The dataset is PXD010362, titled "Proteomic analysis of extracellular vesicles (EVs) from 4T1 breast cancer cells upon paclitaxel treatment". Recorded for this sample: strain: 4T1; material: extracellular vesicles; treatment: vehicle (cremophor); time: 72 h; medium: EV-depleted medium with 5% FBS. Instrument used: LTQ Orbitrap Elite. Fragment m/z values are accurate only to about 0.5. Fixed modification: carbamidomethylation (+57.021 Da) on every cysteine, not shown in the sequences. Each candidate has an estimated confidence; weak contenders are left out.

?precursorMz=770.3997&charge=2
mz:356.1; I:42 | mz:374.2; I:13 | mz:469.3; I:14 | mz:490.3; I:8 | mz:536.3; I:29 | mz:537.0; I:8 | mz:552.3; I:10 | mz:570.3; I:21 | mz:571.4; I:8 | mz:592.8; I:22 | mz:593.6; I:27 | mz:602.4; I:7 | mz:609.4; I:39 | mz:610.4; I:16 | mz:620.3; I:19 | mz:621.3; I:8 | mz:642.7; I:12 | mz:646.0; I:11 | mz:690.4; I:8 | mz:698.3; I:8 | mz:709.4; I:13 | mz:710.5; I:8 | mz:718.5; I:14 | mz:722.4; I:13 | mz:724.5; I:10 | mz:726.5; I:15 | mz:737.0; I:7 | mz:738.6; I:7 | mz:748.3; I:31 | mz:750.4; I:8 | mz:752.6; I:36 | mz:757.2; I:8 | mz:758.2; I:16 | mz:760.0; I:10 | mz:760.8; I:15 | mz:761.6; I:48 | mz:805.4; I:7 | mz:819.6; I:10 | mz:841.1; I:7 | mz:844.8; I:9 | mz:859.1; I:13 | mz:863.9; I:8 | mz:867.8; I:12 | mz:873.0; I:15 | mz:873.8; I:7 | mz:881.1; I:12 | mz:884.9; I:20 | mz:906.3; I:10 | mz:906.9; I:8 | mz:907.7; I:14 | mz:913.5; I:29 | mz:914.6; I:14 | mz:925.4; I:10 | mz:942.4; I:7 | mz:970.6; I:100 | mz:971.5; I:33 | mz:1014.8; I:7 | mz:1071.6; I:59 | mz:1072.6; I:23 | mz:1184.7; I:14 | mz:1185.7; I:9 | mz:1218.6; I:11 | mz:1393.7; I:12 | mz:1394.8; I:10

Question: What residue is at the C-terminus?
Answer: The residue is lysine (K).

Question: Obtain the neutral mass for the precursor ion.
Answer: 1538.785 Da, calculated as (m/z − 1.00728) × 2.

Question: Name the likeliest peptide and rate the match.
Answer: (-17.03)-CLVLTGFGGYDKVK
Confidence in the match: 0.99

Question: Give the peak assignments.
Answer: y3 (374.2), y6 (709.4), y8 (913.5), y9 (970.6), y10 (1071.6), y10²⁺ (536.3), y11 (1184.7), y11²⁺ (592.8), b3 (356.1), b4 (469.3), b5 (570.3), b13 (1393.7), b5-H2O (552.3), b6-H2O (609.4), p-H2O²⁺ (761.6), b5 M+1 (571.4), b6-H2O M+1 (610.4), y8 M+1 (914.6), y9 M+1 (971.5), y10 M+1 (1072.6), y11 M+1 (1185.7), b13 M+1 (1394.8)

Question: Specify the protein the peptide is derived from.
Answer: Synaptic vesicle membrane protein VAT-1 homolog (Vat1, Q62465), residues 63 to 76.

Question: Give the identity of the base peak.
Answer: The m/z 970.6 peak is y9, meaning the last 9 residues (GFGGYDKVK), charge 1+.

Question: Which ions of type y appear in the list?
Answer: y3, y6, y8, y9, y10 and y11.

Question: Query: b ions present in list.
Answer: b3, b4, b5 and b13.